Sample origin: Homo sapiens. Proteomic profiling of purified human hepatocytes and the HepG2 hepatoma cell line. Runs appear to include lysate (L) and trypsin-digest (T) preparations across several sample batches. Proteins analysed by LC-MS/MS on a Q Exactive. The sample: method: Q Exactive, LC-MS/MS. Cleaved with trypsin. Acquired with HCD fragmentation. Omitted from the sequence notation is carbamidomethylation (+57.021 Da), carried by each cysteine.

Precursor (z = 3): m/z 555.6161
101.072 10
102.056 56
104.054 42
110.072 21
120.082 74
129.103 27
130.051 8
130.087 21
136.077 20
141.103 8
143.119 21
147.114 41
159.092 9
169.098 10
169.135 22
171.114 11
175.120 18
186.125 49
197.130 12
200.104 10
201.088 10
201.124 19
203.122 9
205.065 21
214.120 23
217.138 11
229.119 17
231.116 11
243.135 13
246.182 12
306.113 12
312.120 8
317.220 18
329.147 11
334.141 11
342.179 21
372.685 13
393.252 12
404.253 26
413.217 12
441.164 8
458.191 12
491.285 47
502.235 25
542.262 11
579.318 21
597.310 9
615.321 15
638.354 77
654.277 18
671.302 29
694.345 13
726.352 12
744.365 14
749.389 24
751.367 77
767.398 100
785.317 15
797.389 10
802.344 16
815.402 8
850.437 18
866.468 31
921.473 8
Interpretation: M(+15.99)GTPVLEAVGDGEFVK
Posterior probability: 99%
Other candidates: n/a
PTMs: oxidation on M1
Formula: C73H117N17O25S
Calculated mass: 1663.8127 Da
Protein match: Phosphoenolpyruvate carboxykinase, cytosolic [GTP] (PCK1, P35558)
Observed mass: 1663.826 Da
Residues the ladder does not order: M1-G2, P4-V5, G12-E13
Explained peaks:
m/z 147.114: y1
m/z 246.182: y2
m/z 393.252: y3
m/z 197.130: y3++
m/z 579.318: y5
m/z 694.345: y6
m/z 751.367: y7
m/z 850.437: y8
m/z 921.473: y9
m/z 205.065: b2
m/z 306.113: b3
m/z 502.235: b5
m/z 615.321: b6
m/z 744.365: b7
m/z 815.402: b8
m/z 129.103: y1-H2O
m/z 130.087: y1-NH3
m/z 597.310: b6-H2O
m/z 726.352: b7-H2O
m/z 797.389: b8-H2O
m/z 329.147: int VGDG
m/z 334.141: int GEF
m/z 102.056: imm E
m/z 104.054: imm M
m/z 120.082: imm F